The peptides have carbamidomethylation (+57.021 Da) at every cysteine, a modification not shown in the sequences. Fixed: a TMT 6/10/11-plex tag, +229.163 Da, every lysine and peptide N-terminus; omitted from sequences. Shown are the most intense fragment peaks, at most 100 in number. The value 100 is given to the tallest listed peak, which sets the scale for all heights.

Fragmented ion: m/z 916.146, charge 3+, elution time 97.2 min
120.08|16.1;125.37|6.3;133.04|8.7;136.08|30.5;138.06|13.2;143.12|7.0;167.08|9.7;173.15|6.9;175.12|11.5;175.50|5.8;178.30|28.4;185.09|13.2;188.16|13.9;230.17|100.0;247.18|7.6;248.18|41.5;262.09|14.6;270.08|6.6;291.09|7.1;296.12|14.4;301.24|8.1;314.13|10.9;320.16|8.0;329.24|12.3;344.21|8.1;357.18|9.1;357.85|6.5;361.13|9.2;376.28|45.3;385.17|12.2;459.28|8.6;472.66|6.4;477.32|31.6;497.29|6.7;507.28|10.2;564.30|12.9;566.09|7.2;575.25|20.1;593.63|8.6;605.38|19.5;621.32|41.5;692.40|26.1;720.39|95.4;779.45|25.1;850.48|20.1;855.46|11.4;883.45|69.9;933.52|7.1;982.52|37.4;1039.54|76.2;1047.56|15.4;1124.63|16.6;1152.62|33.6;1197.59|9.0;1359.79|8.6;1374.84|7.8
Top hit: NYGGVYVGLPSEAVNM[+15.9949]ASSQTK
Assignment confidence: 0.99
Other possibilities: none found
PTMs: oxidation on M16
Molecular formula: C114[13C]8H194N28[15N]2O39S
Calculated mass: 2745.4049 Da
Share of listed intensity explained: 73%
Backbone bonds with an ion: 14 of 21
Order taken from the database: P10-M16
Assigned peaks:
- 230.17: whole tag
- 720.39: b5
- 1039.54: b8
- 883.45: b6
- 376.28: y1
- 621.32: b4
- 982.52: b7
- 1152.62: b9
- 477.32: y2
- 136.08: imm Y
- 692.40: a5
- 779.45: y5
- 850.48: y6
- 605.38: y3
- 1124.63: a9
- 1047.56: y8-CH4SO
- 262.09: int(NM[+15.9949])
- 296.12: int(PSE-H2O)
- 185.09: int(PS)
- 564.30: b3
- 385.17: int(PSEA)
- 855.46: a6
- 314.13: int(PSE)
- 507.28: b2
- 167.08: int(PS-H2O)
- 344.21: b1
- 320.16: int(GVY)
- 933.52: y7-CH4SO

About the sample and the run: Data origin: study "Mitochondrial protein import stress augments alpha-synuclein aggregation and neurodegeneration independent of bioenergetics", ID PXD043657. The biological material was derived from Mus musculus. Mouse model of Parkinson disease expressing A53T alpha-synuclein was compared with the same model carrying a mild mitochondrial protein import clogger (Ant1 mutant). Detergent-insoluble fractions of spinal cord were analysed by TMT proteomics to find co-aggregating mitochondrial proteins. The sample: material: spinal cord, Triton X-100 insoluble fraction; extract: 0.5% Triton X-100 insoluble fraction. Digested with trypsin. Measured on Orbitrap Fusion Lumos.